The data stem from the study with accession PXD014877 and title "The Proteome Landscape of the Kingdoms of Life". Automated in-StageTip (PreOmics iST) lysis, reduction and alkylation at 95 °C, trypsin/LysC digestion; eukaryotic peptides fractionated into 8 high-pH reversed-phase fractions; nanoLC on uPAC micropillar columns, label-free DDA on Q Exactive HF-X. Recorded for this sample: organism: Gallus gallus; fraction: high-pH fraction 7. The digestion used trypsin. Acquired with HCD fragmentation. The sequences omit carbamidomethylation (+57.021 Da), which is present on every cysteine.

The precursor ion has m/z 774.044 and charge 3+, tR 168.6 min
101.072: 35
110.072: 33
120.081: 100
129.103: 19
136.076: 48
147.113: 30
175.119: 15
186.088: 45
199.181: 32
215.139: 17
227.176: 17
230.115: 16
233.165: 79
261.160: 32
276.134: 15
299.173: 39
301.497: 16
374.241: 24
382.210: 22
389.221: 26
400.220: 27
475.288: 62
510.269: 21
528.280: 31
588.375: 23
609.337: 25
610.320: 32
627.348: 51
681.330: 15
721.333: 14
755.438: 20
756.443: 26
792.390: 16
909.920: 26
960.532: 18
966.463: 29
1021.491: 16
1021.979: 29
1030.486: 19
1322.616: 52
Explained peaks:
147.113 y1
1322.616 y11
909.920 y15 2+
966.463 y16 2+
1030.486 y17 2+
261.160 b2
389.221 b3
129.103 y1-H2O
721.333 y12-H2O 2+
1021.491 y17-H2O 2+
1021.979 y17-NH3 2+
233.165 a2
276.134 int FQ
101.072 Imm-Q
110.072 Imm-H
120.081 Imm-F
Assignment: LFQLMVEHPLEDDTVDW[Trp->Kynurenin]TK 35%